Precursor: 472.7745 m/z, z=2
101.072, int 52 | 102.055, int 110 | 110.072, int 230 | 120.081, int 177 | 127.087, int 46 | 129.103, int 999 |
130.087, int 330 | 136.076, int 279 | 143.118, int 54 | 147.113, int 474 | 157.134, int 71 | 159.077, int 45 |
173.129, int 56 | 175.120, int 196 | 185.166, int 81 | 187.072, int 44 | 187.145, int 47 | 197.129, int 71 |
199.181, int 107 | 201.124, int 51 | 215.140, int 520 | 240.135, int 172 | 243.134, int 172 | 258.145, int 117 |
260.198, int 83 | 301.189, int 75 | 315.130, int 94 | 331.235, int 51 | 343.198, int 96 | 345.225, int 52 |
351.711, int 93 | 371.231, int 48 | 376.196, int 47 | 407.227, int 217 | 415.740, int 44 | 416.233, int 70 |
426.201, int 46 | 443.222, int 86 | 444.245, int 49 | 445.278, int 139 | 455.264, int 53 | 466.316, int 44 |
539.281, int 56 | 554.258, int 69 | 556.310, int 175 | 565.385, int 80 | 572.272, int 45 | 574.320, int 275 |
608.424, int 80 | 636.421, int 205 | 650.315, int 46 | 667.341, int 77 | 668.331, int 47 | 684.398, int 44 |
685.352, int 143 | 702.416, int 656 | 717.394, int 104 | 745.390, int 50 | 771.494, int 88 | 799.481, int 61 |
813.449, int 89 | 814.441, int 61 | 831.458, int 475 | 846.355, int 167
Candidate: IEKENALK (confidence 99%)
Calculated mass: 943.5338 Da; Share of listed intensity explained: 65%; Bonds covered: 7 of 7; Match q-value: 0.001; Peptide ends: one end was not made by the enzyme; Order not shown by the fragments: none
Annotation: E immonium (102.06) | y1-H2O (129.10) | y1-NH3 (130.09) | y1 (147.11) | a2 (215.14) | internal EK-H2O (240.14) | b2 (243.13) | internal EK (258.15) | y2 (260.20) | internal ENA (315.13) | y3 (331.24) | y6-NH3^2+ (343.20) | y6^2+ (351.71) | b3 (371.23) | y7-H2O^2+ (407.23) | y7^2+ (416.23) | internal KENA (443.22) | y4 (445.28) | y5-H2O (556.31) | y5 (574.32) | b6-H2O (667.34) | b6-NH3 (668.33) | y6-H2O (684.40) | b6 (685.35) | y6 (702.42) | y7-H2O (813.45) | y7 (831.46)

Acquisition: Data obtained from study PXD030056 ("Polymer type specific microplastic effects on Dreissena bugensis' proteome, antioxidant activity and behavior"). This sample is of Dreissena rostriformis bugensis origin. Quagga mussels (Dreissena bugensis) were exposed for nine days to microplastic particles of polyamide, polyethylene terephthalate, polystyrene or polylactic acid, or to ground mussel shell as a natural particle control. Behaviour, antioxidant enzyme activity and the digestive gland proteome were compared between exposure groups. Recorded for this sample: material: digestive gland. Cleavage enzyme: trypsin. These spectra were measured on Q Exactive HF-X.